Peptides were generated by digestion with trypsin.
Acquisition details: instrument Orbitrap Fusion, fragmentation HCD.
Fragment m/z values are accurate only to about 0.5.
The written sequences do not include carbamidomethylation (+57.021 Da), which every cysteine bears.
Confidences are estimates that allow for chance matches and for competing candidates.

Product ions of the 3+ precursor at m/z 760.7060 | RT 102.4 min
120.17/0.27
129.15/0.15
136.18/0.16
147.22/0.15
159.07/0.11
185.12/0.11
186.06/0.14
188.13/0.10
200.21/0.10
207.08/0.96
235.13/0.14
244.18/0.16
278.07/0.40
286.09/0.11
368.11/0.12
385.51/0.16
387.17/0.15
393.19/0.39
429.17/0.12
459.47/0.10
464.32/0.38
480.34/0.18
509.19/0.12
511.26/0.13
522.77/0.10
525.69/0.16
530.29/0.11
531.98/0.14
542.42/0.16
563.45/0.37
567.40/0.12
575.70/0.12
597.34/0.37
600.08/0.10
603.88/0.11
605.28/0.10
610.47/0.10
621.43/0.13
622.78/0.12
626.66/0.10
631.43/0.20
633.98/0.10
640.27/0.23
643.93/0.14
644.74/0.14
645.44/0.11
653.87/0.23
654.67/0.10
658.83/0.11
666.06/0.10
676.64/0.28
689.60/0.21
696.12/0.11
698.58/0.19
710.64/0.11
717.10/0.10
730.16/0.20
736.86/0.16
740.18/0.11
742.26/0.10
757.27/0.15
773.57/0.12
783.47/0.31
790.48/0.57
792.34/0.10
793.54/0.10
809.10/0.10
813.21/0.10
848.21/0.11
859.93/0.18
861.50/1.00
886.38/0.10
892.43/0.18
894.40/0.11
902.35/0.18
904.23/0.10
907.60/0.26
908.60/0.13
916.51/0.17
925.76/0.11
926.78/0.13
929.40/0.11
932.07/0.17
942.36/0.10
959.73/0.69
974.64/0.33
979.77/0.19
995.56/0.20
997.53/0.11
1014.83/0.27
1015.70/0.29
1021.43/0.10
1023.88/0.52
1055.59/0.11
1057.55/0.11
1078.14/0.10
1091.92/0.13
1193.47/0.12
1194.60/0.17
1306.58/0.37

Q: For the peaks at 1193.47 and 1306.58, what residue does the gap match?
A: A residue mass of 113.08, that of leucine or isoleucine (L/I), matches the observed gap of 113.11.

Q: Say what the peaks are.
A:
147.22	y1
278.07	y2
393.19	y3
464.32	y4
563.45	y5
790.48	y7
861.50	y8
974.64	y9
809.10	y14 2+
902.35	y15 2+
959.73	y16 2+
1023.88	y17 2+
235.13	b2
1193.47	b9
597.34	b9 2+
1306.58	b10
653.87	b10 2+
710.64	b11 2+
129.15	y1-H2O
207.08	a2
120.17	F immonium
159.07	W immonium

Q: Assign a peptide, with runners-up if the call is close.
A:
  SFQDWEREDLIANLVADMK - 0.99